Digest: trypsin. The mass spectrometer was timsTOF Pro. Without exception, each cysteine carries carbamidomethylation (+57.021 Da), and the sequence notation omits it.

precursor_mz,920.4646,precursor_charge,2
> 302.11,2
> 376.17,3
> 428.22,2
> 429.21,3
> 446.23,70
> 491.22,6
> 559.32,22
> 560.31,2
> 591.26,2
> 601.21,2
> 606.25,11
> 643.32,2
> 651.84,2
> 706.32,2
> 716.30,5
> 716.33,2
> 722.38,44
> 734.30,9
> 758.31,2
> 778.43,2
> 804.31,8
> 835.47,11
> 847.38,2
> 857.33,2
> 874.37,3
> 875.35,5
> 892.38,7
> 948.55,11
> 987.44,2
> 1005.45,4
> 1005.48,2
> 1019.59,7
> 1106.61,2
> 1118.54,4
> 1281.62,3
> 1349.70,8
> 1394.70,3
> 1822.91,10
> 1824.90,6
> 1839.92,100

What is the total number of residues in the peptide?
The peptide has 17 residues.

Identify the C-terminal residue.
Arginine, i.e. R.

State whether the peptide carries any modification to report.
No modifications to list.

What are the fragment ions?
428.22 [y4-H2O]; 429.21 [y4-NH3]; 446.23 [y4]; 491.22 [b5]; 559.32 [y5]; 606.25 [b6]; 706.32 [a7]; 716.30 [b7-H2O]; 722.38 [y6]; 734.30 [b7]; 804.31 [b8-NH3]; 835.47 [y7]; 874.37 [b9-H2O]; 875.35 [b9-NH3]; 892.38 [b9]; 948.55 [y8]; 1005.45 [b10]; 1019.59 [y9]; 1106.61 [y10]; 1118.54 [b11]; 1281.62 [b12]; 1349.70 [y12]; 1394.70 [b13]; 1839.92 [prec]

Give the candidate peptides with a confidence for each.
TGNFADQSALIYLPSSR
Confidence in the match: 0.99

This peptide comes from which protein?
Serine/threonine protein kinase (Amuc_0078, B2ULD4), residues 755 to 771.

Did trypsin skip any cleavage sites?
The peptide contains none.

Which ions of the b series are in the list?
b5, b6, b7, b9, b10, b11, b12 and b13.

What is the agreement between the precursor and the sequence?
theoretical_mz=920.4654; error=-0.9 ppm.